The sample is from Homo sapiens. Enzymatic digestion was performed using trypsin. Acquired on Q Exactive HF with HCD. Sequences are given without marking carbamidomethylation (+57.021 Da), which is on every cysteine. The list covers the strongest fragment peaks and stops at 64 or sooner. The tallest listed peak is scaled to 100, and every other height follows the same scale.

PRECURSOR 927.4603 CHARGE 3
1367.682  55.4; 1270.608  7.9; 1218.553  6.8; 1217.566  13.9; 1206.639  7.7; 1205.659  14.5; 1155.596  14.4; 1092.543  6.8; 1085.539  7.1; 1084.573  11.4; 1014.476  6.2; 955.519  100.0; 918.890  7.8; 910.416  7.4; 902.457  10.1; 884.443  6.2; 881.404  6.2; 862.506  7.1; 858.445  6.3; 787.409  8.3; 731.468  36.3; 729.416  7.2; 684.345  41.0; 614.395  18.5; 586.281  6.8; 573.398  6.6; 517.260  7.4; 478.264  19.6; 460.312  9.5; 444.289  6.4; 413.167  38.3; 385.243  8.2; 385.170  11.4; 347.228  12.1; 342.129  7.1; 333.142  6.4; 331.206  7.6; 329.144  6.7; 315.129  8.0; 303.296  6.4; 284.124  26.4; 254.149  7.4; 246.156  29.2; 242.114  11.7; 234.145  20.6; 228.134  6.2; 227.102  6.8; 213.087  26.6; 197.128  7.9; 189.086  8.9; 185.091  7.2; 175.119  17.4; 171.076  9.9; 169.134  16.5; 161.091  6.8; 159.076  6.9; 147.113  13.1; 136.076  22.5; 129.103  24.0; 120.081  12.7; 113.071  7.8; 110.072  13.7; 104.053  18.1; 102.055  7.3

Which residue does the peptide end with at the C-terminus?
Arginine, symbol R.

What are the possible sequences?
  SSSALASANLADEPVPDAEPEDGLLGVR - 99%

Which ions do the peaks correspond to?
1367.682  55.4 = y13; 1270.608  7.9 = y12; 1218.553  6.8 = n/a; 1217.566  13.9 = b13; 1206.639  7.7 = n/a; 1205.659  14.5 = n/a; 1155.596  14.4 = y11; 1092.543  6.8 = n/a; 1085.539  7.1 = n/a; 1084.573  11.4 = y10; 1014.476  6.2 = n/a; 955.519  100.0 = y9; 918.890  7.8 = n/a; 910.416  7.4 = n/a; 902.457  10.1 = b10; 884.443  6.2 = b10-18; 881.404  6.2 = n/a; 862.506  7.1 = n/a; 858.445  6.3 = n/a; 787.409  8.3 = n/a; 731.468  36.3 = n/a; 729.416  7.2 = y7; 684.345  41.0 = y13^2; 614.395  18.5 = y6; 586.281  6.8 = b7-18; 573.398  6.6 = n/a; 517.260  7.4 = b6; 478.264  19.6 = y9^2; 460.312  9.5 = n/a; 444.289  6.4 = y4; 413.167  38.3 = internal ADEP; 385.243  8.2 = n/a; 385.170  11.4 = n/a; 347.228  12.1 = n/a; 342.129  7.1 = internal DEP; 333.142  6.4 = b4; 331.206  7.6 = y3; 329.144  6.7 = n/a; 315.129  8.0 = b4-18; 303.296  6.4 = n/a; 284.124  26.4 = internal PDA; 254.149  7.4 = n/a; 246.156  29.2 = n/a; 242.114  11.7 = n/a; 234.145  20.6 = n/a; 228.134  6.2 = n/a; 227.102  6.8 = n/a; 213.087  26.6 = n/a; 197.128  7.9 = n/a; 189.086  8.9 = n/a; 185.091  7.2 = n/a; 175.119  17.4 = y1; 171.076  9.9 = n/a; 169.134  16.5 = n/a; 161.091  6.8 = n/a; 159.076  6.9 = n/a; 147.113  13.1 = n/a; 136.076  22.5 = n/a; 129.103  24.0 = n/a; 120.081  12.7 = n/a; 113.071  7.8 = n/a; 110.072  13.7 = n/a; 104.053  18.1 = n/a; 102.055  7.3 = imm. E

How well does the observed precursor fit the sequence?
The m/z calculates to 927.4577, so the error is +2.8 ppm.